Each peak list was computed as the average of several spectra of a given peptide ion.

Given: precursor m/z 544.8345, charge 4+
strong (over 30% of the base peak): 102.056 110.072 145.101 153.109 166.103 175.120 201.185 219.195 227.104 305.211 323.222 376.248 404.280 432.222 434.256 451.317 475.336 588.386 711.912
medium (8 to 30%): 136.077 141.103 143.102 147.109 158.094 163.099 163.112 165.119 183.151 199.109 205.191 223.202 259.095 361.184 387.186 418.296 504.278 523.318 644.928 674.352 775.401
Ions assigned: 175.120 -> y1 | 361.184 -> y3 | 432.222 -> y4 | 674.352 -> y6 | 775.401 -> y7 | 404.280 -> b1 | 475.336 -> b3^2 | 588.386 -> b5^2 | 644.928 -> b6^2 | 158.094 -> y1-NH3 | 102.056 -> imm(E) | 305.211 -> cleaved tag
Proposed sequence: [iTRAQ8plex]-VLK[iTRAQ8plex]PELLTEIAGER
Confidence: confident
Not ruled out: -
Mods: an iTRAQ 8-plex tag on the N-terminus and an iTRAQ 8-plex tag on K3
Elemental formula: C84[13C]14H170N24[15N]2O28
Bond coverage: 9 of 13
Protein: Replication-associated recombination protein A (rarA, P0AAZ4)
Species: Escherichia coli
Residues whose order the peaks leave open: L2-K3, P4-E5, E9-I10, G12-E13

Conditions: The sample comes from Escherichia coli. The method of fragmentation was HCD.